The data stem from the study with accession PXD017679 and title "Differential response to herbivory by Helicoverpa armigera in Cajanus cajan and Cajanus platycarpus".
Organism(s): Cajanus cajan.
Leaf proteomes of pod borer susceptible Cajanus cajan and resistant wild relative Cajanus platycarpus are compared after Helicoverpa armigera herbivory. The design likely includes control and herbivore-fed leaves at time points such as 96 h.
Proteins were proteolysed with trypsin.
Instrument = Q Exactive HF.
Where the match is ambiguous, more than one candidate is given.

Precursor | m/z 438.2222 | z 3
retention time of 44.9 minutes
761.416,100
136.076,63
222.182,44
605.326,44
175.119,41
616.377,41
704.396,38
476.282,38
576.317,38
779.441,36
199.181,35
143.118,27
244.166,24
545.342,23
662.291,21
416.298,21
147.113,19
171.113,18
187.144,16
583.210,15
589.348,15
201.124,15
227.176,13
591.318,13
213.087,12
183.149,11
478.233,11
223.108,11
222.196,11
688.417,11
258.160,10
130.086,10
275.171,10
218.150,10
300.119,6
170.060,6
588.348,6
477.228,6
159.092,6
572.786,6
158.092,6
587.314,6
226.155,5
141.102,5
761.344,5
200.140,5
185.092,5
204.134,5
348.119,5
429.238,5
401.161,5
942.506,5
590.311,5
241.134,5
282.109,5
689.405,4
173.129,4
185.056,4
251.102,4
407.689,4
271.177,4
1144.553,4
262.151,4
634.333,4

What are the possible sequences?
APDSYYAELKR (99%)

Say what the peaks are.
136.08	imm Y
175.12	y1
616.38	y5
779.44	y6
545.34	y4
416.30	y3
300.12	internal PDS
572.79	y9²⁺
158.09	y1-NH3
141.10	a2
200.14	y3-NH3²⁺
942.51	y7
282.11	internal PDS-H2O

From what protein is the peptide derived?
Aminotransferase ybdL (KK1_001388, A0A151SKA8), residues 295 to 305.

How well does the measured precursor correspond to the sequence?
theoretical_mz=438.2226; error=-0.9 ppm.

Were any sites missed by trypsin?
The sequence shows 1: after K10.